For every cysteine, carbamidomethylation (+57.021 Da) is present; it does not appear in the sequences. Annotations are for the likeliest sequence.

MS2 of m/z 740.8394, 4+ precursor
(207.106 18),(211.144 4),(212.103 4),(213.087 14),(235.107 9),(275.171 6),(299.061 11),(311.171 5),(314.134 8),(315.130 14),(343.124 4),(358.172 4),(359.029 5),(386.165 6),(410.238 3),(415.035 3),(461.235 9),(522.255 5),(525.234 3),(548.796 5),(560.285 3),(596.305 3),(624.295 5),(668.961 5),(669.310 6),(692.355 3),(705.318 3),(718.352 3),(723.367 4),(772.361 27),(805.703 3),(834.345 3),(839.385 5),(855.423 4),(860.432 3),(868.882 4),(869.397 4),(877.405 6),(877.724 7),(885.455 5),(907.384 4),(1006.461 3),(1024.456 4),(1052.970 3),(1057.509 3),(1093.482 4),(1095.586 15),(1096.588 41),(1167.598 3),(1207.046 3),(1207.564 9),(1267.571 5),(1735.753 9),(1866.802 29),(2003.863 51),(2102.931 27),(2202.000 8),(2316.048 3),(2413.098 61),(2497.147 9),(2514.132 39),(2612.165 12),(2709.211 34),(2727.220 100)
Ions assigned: y3 +GAK = 275.171 | y5 +GE = 461.235 | y8 +EED = 834.345 | y16 = 1735.753 | y17 +M = 1866.802 | y18 +H = 2003.863 | y19 +V = 2102.931 | y20 +V = 2202.000 | y21 +N = 2316.048 | y22 +P = 2413.098 | y22++ = 1207.046 | y23 +T = 2514.132 | b2 +FS = 235.107 | y24-NH3 = 2612.165 | y25-NH3 = 2709.211 | b11-H2O = 1207.564 | PN internal = 212.103 | PD internal = 213.087 | PNV internal = 311.171 | PDT internal = 314.134 | GEGA internal = 315.130 | PNVV internal = 410.238 | PDTPNV internal = 624.295
Ranked matches:
1. FSPDTPNVVHMSVRPAEMMEEDGEGAK: firm
Elemental formula: C124H194N34O44S3 | Calculated monoisotopic mass: 2959.3150 Da | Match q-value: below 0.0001 | Species: Sordaria macrospora | Observed mass: 2959.328 Da

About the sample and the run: Organism of origin: Sordaria macrospora. The sample: strain: R19027 (wild type); genotype: wild type; genome: PRJNA391581; material: mycelium; time: 7 days; medium: BMM liquid medium; method: trypsin digestion, pH 8. The protease used was trypsin.